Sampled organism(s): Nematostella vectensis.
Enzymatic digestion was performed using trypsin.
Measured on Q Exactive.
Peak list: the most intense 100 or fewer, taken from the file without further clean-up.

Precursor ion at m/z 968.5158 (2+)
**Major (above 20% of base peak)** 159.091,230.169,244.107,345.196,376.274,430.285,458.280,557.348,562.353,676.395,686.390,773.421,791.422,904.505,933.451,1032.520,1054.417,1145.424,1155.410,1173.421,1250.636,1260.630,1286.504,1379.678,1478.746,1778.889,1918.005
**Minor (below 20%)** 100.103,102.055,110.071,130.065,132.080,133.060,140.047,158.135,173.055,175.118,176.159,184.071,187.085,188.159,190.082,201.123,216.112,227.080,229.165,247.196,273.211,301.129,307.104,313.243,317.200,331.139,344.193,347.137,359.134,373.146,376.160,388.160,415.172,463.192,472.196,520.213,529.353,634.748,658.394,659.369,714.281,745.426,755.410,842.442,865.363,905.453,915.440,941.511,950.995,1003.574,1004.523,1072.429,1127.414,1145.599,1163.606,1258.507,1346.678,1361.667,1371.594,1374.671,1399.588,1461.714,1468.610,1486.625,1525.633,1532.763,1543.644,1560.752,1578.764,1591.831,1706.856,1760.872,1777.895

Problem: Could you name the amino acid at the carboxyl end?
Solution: Lysine (K).

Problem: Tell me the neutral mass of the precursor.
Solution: 1935.017 Da, obtained as 2 × (m/z − 1.00728).

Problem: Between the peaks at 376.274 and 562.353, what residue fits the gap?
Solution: The peaks are 186.079 apart, matching tryptophan (W) with residue mass 186.079.

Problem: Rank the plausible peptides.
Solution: [+229.1629]-DIVESC[+57.0215]VLDNWK[+229.1629]
Probability: 99%
Alternative assignments: none

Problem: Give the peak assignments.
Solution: 102.055 = imm. E | 159.091 = imm. W | 230.169 = cleaved tag | 301.129 = NW internal | 317.200 = a1 | 345.196 = b1 | 347.137 = SC[+57.0215]V internal | 376.274 = y1 | 430.285 = a2 | 458.280 = b2 | 529.353 = a3 | 557.348 = b3 | 562.353 = y2 | 658.394 = a4 | 659.369 = y3-17 | 676.395 = y3 | 686.390 = b4 | 745.426 = a5 | 755.410 = b5-18 | 773.421 = b5 | 791.422 = y4 | 904.505 = y5 | 905.453 = a6 | 915.440 = b6-18 | 933.451 = b6 | 1003.574 = y6 | 1004.523 = a7 | 1032.520 = b7 | 1145.599 = b8 | 1163.606 = y7 | 1250.636 = y8 | 1260.630 = b9 | 1346.678 = a10 | 1361.667 = y9-18 | 1374.671 = b10 | 1379.678 = y9 | 1461.714 = y10-17 | 1478.746 = y10 | 1532.763 = a11 | 1560.752 = b11 | 1591.831 = y11